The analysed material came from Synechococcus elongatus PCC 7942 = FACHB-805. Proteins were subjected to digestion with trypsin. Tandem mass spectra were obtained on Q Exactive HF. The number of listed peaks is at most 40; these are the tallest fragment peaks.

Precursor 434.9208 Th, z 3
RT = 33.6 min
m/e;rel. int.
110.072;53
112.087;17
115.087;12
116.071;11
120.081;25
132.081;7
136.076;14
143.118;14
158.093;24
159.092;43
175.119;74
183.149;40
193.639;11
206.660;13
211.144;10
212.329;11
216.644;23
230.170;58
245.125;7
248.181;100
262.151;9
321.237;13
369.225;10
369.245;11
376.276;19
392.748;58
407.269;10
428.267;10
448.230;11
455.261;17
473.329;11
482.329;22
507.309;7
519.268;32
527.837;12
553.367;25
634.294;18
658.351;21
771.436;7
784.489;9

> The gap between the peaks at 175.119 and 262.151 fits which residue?
Gap of 87.032 observed, consistent with residue mass 87.032 for serine (S).

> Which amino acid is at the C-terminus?
Arginine, symbol R.

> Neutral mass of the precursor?
1301.741 Da, where the mass equals 3 times (m/z − 1.00728).

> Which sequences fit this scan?
- [+229.1629]-RIAVDAWSR (prob. 99%)

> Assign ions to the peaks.
imm. R-NH3 112.087 | y1-NH3+ 158.093 | imm. W 159.092 | y1+ 175.119 | b1++ 193.639 | intact tag 230.170 | y2-NH3+ 245.125 | y2+ 262.151 | b5++ 392.748 | b6++ 428.267 | y3+ 448.230 | b2-NH3+ 482.329 | y4+ 519.268 | b3-NH3+ 553.367 | y5+ 634.294 | b5+ 784.489

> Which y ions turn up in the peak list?
y1, y2, y3, y4 and y5.

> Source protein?
Glutathione reductase (Synpcc7942_0842, Q31PZ6), residues 281 to 289; the same sequence is also encoded elsewhere (other genes: 1).

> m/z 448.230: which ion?
The peak at m/z 448.230 is y3+: the last 3 residues (WSR), charge 1+.